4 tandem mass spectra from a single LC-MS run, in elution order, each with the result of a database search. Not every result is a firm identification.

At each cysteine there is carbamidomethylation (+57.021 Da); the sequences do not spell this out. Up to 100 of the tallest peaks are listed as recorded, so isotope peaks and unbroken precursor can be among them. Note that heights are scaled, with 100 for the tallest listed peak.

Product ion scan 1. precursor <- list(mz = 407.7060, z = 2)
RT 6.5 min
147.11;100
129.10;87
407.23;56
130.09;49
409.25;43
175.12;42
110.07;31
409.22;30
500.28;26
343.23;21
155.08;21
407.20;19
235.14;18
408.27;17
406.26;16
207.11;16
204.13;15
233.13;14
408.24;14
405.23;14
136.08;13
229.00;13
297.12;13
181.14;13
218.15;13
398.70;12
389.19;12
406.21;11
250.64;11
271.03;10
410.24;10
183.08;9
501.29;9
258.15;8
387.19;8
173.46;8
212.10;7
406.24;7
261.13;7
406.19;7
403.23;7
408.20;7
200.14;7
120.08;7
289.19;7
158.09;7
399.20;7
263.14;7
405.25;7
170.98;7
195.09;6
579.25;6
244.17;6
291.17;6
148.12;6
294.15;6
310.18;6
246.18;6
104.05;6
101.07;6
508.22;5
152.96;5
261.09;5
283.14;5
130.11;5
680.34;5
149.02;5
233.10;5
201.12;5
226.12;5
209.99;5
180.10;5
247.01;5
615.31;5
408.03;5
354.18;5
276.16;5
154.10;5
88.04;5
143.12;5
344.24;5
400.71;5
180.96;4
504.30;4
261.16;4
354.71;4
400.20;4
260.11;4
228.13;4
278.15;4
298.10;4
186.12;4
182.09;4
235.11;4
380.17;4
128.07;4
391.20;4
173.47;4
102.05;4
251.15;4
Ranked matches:
1) QADPNAAK: 98%
Mods: none
Molecular formula: C33H55N11O13
Theoretical neutral mass: 813.3981 Da
What each peak is: 147.11 -> y1, 218.15 -> y2, 289.19 -> y3, 403.23 -> y4, 500.28 -> y5, 250.64 -> y5++, 615.31 -> y6, 129.10 -> y1-H2O, 130.09 -> y1-NH3, 200.14 -> y2-H2O, 201.12 -> y2-NH3, 182.09 -> b2-H2O, 183.08 -> b2-NH3, 297.12 -> b3-H2O, 298.10 -> b3-NH3, 508.22 -> b5-H2O, 579.25 -> b6-H2O, 101.07 -> a1, 398.70 -> p-H2O++, 283.14 -> internal PNA, 354.18 -> internal PNAA, 88.04 -> immonium D, 130.11 -> y1-H2O 13C, 148.12 -> y1 13C, 251.15 -> y5++ 13C, 399.20 -> p-H2O++ 13C, 501.29 -> y5 13C

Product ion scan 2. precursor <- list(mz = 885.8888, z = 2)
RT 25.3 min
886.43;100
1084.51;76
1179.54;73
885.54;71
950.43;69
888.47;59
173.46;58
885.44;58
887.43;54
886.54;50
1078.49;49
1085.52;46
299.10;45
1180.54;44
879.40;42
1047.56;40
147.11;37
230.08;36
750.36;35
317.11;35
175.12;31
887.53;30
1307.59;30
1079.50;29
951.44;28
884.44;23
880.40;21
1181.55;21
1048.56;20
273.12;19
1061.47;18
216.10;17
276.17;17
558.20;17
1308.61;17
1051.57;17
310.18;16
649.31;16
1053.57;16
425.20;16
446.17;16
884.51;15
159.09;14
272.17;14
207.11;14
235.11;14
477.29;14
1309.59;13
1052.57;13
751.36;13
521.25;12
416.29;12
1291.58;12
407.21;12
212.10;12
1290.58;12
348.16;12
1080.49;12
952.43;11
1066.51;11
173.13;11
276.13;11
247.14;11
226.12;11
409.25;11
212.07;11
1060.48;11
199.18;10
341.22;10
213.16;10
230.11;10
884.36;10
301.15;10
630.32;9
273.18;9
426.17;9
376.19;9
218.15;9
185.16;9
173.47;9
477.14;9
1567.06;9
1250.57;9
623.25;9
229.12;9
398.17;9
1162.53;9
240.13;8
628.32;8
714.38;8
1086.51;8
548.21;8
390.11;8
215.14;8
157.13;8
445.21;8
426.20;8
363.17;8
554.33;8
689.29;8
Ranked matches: no reliable match

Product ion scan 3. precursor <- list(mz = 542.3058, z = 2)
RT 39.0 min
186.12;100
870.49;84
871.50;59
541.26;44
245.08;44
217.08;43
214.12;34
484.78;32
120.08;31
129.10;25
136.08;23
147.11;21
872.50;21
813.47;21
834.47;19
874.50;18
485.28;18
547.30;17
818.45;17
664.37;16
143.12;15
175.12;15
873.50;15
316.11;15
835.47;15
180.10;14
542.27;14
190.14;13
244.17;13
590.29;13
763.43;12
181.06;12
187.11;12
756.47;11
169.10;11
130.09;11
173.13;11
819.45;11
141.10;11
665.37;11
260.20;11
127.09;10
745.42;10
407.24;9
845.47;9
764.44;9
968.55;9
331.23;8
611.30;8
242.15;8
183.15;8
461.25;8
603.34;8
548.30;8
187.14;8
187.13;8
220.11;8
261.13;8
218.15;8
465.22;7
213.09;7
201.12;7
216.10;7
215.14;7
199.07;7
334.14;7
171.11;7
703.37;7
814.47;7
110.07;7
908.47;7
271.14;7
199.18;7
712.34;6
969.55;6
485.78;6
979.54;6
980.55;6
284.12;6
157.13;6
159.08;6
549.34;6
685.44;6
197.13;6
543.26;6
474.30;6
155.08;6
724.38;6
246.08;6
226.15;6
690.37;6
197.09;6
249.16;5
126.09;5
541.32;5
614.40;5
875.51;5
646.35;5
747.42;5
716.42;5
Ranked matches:
1) NVGPIEDVIK: 99%
Mods: none
Molecular formula: C48H82N12O16
Theoretical neutral mass: 1082.5972 Da
What each peak is: 147.11 -> y1, 260.20 -> y2, 474.30 -> y4, 603.34 -> y5, 716.42 -> y6, 813.47 -> y7, 407.24 -> y7++, 870.49 -> y8, 214.12 -> b2, 271.14 -> b3, 129.10 -> y1-H2O, 130.09 -> y1-NH3, 197.09 -> b2-NH3, 186.12 -> a2, 187.13 -> a2 13C, 814.47 -> y7 13C, 871.50 -> y8 13C, 872.50 -> y8 13C2, 873.50 -> y8 13C3

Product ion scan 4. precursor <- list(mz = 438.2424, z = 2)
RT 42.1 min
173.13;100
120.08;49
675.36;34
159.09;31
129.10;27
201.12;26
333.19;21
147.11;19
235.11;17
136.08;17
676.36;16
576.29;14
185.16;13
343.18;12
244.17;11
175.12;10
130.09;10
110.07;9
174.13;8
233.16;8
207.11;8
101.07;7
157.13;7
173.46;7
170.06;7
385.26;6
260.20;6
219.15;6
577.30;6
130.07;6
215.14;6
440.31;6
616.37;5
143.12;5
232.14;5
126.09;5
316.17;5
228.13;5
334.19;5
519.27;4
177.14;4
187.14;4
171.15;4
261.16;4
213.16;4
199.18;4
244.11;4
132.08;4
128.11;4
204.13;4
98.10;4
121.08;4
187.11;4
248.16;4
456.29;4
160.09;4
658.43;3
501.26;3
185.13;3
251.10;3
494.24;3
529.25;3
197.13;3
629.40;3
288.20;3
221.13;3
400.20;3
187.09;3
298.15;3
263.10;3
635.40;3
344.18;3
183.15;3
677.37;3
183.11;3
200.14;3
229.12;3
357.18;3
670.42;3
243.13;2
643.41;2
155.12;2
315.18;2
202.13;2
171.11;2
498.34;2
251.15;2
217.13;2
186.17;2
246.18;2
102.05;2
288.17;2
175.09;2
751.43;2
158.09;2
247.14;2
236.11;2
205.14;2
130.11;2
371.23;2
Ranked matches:
1) TVVGWWK: 85%
2) something unlisted: 15%
Mods: none
Molecular formula: C44H62N10O9
Theoretical neutral mass: 874.4701 Da
What each peak is: 147.11 -> y1, 333.19 -> y2, 519.27 -> y3, 576.29 -> y4, 675.36 -> y5, 201.12 -> b2, 129.10 -> y1-H2O, 130.09 -> y1-NH3, 315.18 -> y2-H2O, 316.17 -> y2-NH3, 501.26 -> y3-H2O, 183.11 -> b2-H2O, 173.13 -> a2, 343.18 -> internal VGW, 529.25 -> internal VGWW, 159.09 -> immonium W, 130.11 -> y1-H2O 13C, 160.09 -> immonium W 13C, 174.13 -> a2 13C, 202.13 -> b2 13C, 334.19 -> y2 13C, 344.18 -> internal VGW 13C, 577.30 -> y4 13C, 676.36 -> y5 13C, 677.37 -> y5 13C2

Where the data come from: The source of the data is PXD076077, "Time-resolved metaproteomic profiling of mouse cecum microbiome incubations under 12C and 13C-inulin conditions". The protease used was trypsin. Run on Orbitrap Fusion, fragmented with HCD.